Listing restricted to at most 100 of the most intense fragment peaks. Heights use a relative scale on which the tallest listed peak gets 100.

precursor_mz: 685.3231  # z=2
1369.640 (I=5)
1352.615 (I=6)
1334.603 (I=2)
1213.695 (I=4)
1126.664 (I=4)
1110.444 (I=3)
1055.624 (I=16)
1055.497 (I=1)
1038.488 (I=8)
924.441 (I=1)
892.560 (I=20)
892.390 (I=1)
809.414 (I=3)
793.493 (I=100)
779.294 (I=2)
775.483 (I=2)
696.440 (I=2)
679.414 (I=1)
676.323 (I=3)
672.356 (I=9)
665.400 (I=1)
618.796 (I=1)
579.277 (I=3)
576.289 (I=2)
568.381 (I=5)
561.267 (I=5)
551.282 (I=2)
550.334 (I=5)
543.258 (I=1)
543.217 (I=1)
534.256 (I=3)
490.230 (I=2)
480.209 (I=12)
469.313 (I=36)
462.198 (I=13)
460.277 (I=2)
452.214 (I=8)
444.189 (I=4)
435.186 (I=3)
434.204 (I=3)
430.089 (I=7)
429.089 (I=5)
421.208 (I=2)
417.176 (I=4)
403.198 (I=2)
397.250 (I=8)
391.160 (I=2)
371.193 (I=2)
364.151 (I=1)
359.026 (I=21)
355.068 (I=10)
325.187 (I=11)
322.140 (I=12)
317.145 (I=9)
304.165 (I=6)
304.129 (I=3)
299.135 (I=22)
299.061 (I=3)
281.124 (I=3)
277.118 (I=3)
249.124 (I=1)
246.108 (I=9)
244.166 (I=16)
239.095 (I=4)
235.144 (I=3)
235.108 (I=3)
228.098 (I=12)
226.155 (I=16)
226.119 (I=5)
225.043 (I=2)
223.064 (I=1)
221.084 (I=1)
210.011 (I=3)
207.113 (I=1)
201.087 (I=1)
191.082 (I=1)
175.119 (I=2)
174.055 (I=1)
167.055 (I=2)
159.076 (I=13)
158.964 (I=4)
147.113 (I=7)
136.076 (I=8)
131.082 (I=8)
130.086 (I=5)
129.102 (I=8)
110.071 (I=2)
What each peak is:
m/z 147.113: y1
m/z 460.277: y4
m/z 672.356: y6
m/z 809.414: y7
m/z 924.441: y8
m/z 1038.488: y9
m/z 576.289: y10++
m/z 1110.444: b9
m/z 129.102: y1-H2O
m/z 130.086: y1-NH3
m/z 543.217: b4-H2O
m/z 191.082: a1
m/z 304.165: a2
m/z 676.323: prec-H2O++
m/z 1369.640: prec
m/z 110.071: immonium H
Putative peptide: W(+31.99)INDHPDEALK
Probability: 0.40
Alternative assignments: something unlisted, 0.60

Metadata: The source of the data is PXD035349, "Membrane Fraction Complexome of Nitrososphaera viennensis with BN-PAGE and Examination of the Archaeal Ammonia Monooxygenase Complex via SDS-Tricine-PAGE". Material from Nitrososphaera viennensis EN76 was analysed. Conditions of this sample: strain: EN76; material: membrane fraction; medium: freshwater medium with ammonium chloride and pyruvate; setting: continuous bioreactor culture; extract: n-dodecyl-beta-D-maltoside solubilised membrane proteins, gel bands. The digest was prepared with trypsin. Spectra were acquired on Q Exactive HF. Fragment m/z values are singly charged equivalents where a charge could be assigned, and as recorded otherwise.